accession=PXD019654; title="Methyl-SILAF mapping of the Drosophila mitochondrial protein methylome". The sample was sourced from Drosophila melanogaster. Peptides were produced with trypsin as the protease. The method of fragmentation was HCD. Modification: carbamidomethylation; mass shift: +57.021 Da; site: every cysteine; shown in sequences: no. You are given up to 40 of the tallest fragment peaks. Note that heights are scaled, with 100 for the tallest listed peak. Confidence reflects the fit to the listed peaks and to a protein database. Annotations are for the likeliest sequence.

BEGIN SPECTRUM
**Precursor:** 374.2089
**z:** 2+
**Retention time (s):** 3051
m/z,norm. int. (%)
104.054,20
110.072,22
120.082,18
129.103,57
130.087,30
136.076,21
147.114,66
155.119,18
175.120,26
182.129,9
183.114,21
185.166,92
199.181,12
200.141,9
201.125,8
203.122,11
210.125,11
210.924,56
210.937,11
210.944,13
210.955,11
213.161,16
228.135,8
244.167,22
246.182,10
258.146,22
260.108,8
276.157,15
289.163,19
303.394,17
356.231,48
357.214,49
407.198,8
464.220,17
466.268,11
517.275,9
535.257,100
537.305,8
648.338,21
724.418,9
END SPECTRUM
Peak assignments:
| m/z | ion |
|---|---|
| 104.05 | immonium M |
| 129.10 | y(1)-H2O |
| 130.09 | y(1)-NH3 |
| 147.11 | y(1) |
| 185.17 | a(2) |
| 213.16 | b(2) |
| 258.15 | y(2)-H2O |
| 260.11 | internal AGM |
| 276.16 | y(2) |
| 407.20 | y(3) |
| 464.22 | y(4) |
| 535.26 | y(5) |
| 648.34 | y(6) |
Candidate: VIAGMEK (99%)
Elemental formula: C32H58N8O10S
Mass error: +4.8 ppm
Matched intensity: 49%
Backbone bonds with an ion: 6 of 6
Organism: Drosophila melanogaster
Precursor neutral mass: 746.403 Da
Order taken from the database: none